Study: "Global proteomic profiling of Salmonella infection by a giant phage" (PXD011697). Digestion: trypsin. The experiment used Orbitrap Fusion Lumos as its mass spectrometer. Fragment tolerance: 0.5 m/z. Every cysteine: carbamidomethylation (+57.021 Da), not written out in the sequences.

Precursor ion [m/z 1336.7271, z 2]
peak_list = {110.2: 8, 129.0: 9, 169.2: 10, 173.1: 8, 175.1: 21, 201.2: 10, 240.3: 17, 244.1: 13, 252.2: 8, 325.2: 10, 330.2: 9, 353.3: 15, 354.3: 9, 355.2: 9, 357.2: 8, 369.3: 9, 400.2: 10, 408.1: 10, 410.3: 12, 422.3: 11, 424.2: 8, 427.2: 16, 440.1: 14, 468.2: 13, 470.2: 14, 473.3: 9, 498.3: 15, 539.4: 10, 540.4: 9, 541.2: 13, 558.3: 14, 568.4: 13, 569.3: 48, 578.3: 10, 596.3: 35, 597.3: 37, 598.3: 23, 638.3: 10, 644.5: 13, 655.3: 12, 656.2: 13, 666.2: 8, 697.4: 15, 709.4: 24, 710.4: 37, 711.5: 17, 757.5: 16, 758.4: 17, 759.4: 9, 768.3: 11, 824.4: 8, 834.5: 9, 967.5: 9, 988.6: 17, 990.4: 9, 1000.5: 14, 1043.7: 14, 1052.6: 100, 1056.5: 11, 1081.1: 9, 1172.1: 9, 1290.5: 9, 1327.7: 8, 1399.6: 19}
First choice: AEEPAAPPAPSKEEVLLGEIRDLLK
Match probability: 90%
PTMs: none
Molecular formula: C119H198N30O39
Calculated monoisotopic mass: 2671.4432 Da
Bonds covered: 10 of 24
Neutral mass: 2671.440 Da
Stretches of unproven order: A1-E2, P8-A9, P10-L16, L17-E19, R21-K25
Annotation:
  129.0 y1-H2O
  173.1 a2
  201.2 b2
  330.2 b3
  427.2 b4
  470.2 a5 or y4-H2O
  498.3 b5
  541.2 a6
  569.3 b6
  638.3 a7 or b13++
  644.5 y5
  666.2 b7
  757.5 y6
  834.5 b9
  990.4 a11
  1000.5 b11-H2O
  1052.6 y19++
  1056.5 y9
  1172.1 y22++
  1327.7 parent-H2O++